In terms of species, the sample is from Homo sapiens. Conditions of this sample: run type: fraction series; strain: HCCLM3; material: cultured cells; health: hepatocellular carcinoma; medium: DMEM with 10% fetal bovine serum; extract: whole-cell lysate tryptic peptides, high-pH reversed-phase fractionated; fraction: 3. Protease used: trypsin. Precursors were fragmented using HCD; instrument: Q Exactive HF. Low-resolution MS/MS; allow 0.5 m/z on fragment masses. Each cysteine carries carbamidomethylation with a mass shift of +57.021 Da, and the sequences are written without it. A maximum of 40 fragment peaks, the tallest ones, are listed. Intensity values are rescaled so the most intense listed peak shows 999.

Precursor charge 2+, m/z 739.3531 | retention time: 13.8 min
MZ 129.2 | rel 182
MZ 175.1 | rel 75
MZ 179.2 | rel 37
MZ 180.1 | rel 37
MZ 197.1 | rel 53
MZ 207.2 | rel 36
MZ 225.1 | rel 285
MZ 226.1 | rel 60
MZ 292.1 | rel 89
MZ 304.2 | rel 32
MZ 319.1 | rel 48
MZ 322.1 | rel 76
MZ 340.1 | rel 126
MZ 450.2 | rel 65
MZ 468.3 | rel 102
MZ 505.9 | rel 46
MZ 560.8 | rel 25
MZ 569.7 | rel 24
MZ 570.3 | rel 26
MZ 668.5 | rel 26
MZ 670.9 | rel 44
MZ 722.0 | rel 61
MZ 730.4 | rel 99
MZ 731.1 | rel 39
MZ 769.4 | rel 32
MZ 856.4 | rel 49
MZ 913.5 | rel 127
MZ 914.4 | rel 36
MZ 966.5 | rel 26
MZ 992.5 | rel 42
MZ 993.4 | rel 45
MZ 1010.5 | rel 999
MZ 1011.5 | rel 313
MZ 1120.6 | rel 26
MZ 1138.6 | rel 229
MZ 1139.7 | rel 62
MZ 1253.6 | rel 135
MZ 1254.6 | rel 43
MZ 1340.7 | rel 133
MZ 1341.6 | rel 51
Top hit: HSDKPGSTSTASFR - 0.99
PTMs: none
Formula: C61H96N20O23
Monoisotopic mass: 1476.6957 Da
Intensity explained: 83%
Backbone bonds with an ion: 9 of 13
From protein: Vesicle-associated membrane protein-associated protein A (VAPA, Q9P0L0)
Position in protein: 208-221
Species: Homo sapiens
Peptide ends: one end was not made by the enzyme
Matched peaks: y1 (175.1), a2 (197.1), b2-H2O (207.2), b2 (225.1), y2-H2O (304.2), b3 (340.1), b4-H2O (450.2), b4 (468.3), y10(2+) (505.9), y11-H2O(2+) (560.8), y6 (668.5), y13(2+) (670.9), precursor-H2O(2+) (730.4), y7 (769.4), y8 (856.4), y9 (913.5), y9 13C (914.4), y10-H2O (992.5), y10-NH3 (993.4), y10 (1010.5), y10 13C (1011.5), y11-H2O (1120.6), y11 (1138.6), y11 13C (1139.7), y12 (1253.6), y12 13C (1254.6), y13 (1340.7), y13 13C (1341.6)